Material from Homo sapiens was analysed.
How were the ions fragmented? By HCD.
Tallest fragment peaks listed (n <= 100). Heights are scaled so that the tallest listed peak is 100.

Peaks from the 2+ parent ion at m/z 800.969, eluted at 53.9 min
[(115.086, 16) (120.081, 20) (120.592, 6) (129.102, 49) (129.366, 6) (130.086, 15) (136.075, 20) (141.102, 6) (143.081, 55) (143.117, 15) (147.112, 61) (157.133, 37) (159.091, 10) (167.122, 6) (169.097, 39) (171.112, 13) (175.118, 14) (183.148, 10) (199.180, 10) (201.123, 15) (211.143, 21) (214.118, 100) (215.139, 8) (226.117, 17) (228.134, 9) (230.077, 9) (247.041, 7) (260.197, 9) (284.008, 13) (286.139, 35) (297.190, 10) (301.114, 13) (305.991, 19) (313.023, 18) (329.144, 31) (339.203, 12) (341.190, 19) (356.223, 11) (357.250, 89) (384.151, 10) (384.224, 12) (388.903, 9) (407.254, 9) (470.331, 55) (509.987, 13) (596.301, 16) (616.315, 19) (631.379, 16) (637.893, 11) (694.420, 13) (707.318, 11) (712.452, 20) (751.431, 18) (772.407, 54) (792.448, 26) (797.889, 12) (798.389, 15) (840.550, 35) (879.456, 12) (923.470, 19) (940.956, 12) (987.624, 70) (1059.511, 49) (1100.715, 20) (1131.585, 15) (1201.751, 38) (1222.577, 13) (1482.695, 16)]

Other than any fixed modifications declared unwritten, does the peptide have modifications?
Nope.

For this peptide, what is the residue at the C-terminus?
K (lysine).

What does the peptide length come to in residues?
Residue count: 14.

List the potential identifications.
VNDATIFKLELPLK
Probability correct: 99%

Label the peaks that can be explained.
120.081 [Imm-F]; 129.102 [y1-H2O]; 130.086 [y1-NH3]; 147.112 [y1]; 183.148 [internal LP-CO]; 211.143 [internal LP]; 214.118 [b2]; 215.139 [internal TI]; 230.077 [internal ND]; 260.197 [y2]; 301.114 [internal NDA]; 329.144 [b3]; 357.250 [y3]; 470.331 [y4]; 596.301 [b6-H2O]; 694.420 [y12²⁺]; 712.452 [y6]; 751.431 [y13²⁺]; 792.448 [p-NH3²⁺]; 840.550 [y7]; 987.624 [y8]; 1100.715 [y9]; 1131.585 [b10]; 1201.751 [y10]

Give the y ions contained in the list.
y1, y2, y3, y4, y6, y7, y8, y9, y10, y12 and y13.

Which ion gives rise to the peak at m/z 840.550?
The identity of the m/z 840.550 peak is y7: the last 7 residues (KLELPLK), charge 1+.

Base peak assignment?
The peak at m/z 214.118 is the ion b2, which here means the first 2 residues (VN), charge 1+.

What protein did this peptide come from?
Cullin-5 (CUL5, Q93034), residues 377 to 390.